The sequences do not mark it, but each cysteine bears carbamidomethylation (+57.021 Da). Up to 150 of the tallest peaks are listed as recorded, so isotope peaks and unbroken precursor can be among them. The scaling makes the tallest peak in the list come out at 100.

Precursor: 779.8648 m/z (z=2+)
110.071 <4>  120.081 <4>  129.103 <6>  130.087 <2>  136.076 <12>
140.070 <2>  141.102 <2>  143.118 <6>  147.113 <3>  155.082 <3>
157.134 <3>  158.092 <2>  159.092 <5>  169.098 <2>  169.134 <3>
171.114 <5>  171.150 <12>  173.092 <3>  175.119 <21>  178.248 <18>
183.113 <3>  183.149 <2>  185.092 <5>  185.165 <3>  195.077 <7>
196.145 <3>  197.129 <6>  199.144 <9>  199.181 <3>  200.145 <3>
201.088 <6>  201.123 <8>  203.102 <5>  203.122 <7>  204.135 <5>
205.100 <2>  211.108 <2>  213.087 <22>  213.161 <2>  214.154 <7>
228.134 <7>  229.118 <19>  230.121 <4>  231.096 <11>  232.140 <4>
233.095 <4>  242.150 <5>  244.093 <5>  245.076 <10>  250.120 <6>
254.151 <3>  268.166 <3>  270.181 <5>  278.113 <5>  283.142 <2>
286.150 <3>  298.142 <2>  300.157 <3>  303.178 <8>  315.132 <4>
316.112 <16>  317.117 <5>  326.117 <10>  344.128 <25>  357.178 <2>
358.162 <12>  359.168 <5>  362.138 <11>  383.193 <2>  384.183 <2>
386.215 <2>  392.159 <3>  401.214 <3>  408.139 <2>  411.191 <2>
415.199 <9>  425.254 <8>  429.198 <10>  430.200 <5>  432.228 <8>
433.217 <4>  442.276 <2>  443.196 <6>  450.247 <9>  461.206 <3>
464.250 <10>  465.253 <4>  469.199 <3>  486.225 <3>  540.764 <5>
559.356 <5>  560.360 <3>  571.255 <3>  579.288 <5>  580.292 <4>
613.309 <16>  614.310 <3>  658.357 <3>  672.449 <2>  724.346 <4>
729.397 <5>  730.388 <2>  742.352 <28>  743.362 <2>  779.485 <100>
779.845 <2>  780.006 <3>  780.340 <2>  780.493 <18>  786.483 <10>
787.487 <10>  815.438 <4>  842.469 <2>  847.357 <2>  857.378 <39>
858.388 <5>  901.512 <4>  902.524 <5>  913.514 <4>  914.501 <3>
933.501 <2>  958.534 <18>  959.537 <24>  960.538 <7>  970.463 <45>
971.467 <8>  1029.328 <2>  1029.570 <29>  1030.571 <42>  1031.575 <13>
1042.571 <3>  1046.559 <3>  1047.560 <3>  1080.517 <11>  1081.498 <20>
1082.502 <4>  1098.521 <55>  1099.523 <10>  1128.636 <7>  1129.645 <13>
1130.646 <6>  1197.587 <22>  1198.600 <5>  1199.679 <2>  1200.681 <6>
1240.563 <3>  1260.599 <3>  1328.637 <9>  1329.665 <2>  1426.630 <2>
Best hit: ETMVQLDEYFAGR
Match confidence: 99%
Molecular formula: C68H103N17O23S; Matched intensity: 44%; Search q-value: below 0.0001; Neutral mass: 1557.715 Da
Peak labels: 175.12 = y1, 232.14 = y2, 303.18 = y3, 450.25 = y4, 613.31 = y5, 742.35 = y6, 857.38 = y7, 970.46 = y8, 1098.52 = y9, 1197.59 = y10, 1328.64 = y11, 231.10 = b2, 362.14 = b3, 461.21 = b4, 158.09 = y1-NH3, 286.15 = y3-NH3, 433.22 = y4-NH3, 724.35 = y6-H2O, 1080.52 = y9-H2O, 1081.50 = y9-NH3, 540.76 = y9-H2O++, 213.09 = b2-H2O, 344.13 = b3-H2O, 443.20 = b4-H2O, 571.26 = b5-H2O, 203.10 = a2, 201.12 = int. LD-CO, 205.10 = int. TM-CO, 214.15 = int. QL-CO, 228.13 = int. VQ, 229.12 = int. LD, 233.10 = int. TM, 242.15 = int. QL, 245.08 = int. DE, 357.18 = int. QLD, 358.16 = int. LDE, 408.14 = int. DEY, 120.08 = imm F, 136.08 = imm Y, 230.12 = int. LD 13C, 359.17 = int. LDE 13C, 614.31 = y5 13C, 743.36 = y6 13C, 858.39 = y7 13C, 971.47 = y8 13C, 1082.50 = y9-NH3 13C, 1099.52 = y9 13C, 1198.60 = y10 13C

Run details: Species of origin: Moorella thermoacetica ATCC 39073. Conditions of this sample: strain: ATCC 39073. enzyme=trypsin. Which instrument and fragmentation? Orbitrap Fusion Lumos and HCD.